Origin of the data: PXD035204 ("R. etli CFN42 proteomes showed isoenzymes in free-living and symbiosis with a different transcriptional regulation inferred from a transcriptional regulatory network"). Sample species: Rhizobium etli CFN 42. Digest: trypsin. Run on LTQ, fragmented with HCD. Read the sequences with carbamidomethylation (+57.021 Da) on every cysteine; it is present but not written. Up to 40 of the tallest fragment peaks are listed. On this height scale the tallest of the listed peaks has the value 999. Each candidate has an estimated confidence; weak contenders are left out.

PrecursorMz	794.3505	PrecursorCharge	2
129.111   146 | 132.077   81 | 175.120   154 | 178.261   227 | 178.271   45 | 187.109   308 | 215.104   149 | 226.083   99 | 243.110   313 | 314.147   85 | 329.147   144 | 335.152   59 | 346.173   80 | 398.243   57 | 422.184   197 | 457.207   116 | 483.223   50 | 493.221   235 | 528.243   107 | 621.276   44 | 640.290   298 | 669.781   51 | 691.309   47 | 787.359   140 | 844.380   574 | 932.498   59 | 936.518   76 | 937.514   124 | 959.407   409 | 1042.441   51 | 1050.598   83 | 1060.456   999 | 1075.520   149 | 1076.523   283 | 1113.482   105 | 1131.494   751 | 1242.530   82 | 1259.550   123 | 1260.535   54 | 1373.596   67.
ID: DVNQATDGFFASCR - 99%
Chemical formula: C66H98N20O24S
Monoisotopic mass: 1586.6784 Da
Precursor error: +5.1 ppm
Explained intensity: 76%
Protein: Hypothetical conserved protein (RHE_CH00018, Q2KE85)
Order not shown by the fragments: D1-V2
Labelled peaks:
y1 175.120
a2 187.109
b2 215.104
internal-NQ 243.110
internal-NQA 314.147
b3 329.147
y2 335.152
y3 422.184
b4 457.207
y4 493.221
b5 528.243
y11-H2O++ 621.276
y5 640.290
y6 787.359
y7 844.380
y8 959.407
y9-H2O 1042.441
y9 1060.456
y10-H2O 1113.482
y10 1131.494
y11-NH3 1242.530
y11 1259.550
y12 1373.596